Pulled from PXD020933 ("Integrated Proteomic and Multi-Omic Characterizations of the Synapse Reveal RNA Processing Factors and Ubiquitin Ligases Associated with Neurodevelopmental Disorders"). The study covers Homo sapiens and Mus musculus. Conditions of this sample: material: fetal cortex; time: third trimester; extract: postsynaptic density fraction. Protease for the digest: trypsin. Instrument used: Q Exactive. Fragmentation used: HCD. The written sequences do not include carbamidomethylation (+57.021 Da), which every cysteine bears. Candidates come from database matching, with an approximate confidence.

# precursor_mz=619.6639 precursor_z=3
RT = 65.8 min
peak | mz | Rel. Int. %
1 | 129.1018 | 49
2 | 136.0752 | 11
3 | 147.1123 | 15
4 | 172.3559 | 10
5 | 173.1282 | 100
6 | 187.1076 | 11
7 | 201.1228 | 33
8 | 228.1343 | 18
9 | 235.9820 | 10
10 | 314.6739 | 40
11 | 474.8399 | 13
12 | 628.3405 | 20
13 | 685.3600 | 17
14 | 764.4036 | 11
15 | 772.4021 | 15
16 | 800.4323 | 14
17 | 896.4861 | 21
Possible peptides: {"SLEDLKATLNSGPGAQQK": 0.90}
Modified residues: none; Theoretical neutral mass: 1855.9640 Da; Neutral mass: 1855.970 Da; Residues whose order the peaks leave open: S1-L2, D4-S11, P13-Q17
Peak labels:
147.11,y1
628.34,y6
314.67,y6(2+)
685.36,y7
764.40,y15(2+)
201.12,b2
129.10,y1-18
173.13,a2
228.13,int(LN)